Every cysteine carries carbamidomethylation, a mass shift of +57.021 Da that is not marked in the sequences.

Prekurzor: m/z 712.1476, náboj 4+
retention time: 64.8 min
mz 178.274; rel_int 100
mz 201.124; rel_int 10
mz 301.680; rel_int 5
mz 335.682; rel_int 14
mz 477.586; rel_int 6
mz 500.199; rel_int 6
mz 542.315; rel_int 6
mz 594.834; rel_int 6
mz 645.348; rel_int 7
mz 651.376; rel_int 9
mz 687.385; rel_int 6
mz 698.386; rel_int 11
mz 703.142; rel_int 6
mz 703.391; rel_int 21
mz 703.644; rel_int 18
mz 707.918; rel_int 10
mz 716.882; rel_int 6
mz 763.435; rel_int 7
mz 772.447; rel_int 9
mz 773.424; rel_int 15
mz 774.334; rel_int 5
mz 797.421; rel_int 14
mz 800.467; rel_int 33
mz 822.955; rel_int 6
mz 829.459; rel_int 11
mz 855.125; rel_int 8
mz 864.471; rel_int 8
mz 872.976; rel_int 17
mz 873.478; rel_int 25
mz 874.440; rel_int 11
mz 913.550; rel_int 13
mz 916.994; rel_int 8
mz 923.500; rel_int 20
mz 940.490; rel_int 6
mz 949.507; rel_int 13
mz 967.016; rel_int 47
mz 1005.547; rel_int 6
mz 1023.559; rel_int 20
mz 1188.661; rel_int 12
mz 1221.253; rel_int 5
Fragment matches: 967.016 y17 2+, 800.467 b7, 873.478 b16 2+ M+1, 923.500 b17 2+, 1023.559 y18 2+, 872.976 b16 2+, 335.682 b6-NH3 2+, 913.550 b8, 1188.661 b11, 829.459 b15 2+, 201.124 internal IS, 707.918 y12 2+, 651.376 y11 2+, 864.471 b16-NH3 2+, 763.435 y13-NH3 2+, 687.385 b6, 542.315 b10-H2O 2+, 594.834 b11 2+
Possible sequences:
* LKFNSPIISTSDQLISTNELLDRLK, probability 90%
Modified residues: none
Calculated monoisotopic mass: 2844.5597 Da
Share of listed intensity explained: 48%
Backbone bonds with an ion: 9 of 24
Protein's organism: Saccharomyces cerevisiae
Precursor neutral mass: 2844.561 Da
Order not shown by the fragments: L1-P6, S9-S11, D12-Q13, N18-K25

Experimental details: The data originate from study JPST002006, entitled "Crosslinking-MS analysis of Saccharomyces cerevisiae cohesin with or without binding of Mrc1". Source species: Saccharomyces cerevisiae. Experimental condition: material: purified proteins (cohesin, Tof1-Csm3, Chl1); treatment: with Mrc1; extract: size exclusion chromatography crosslink enrichment; fraction: SEC fraction 7. Proteolysis: trypsin. The spectra were recorded on Orbitrap Fusion Lumos.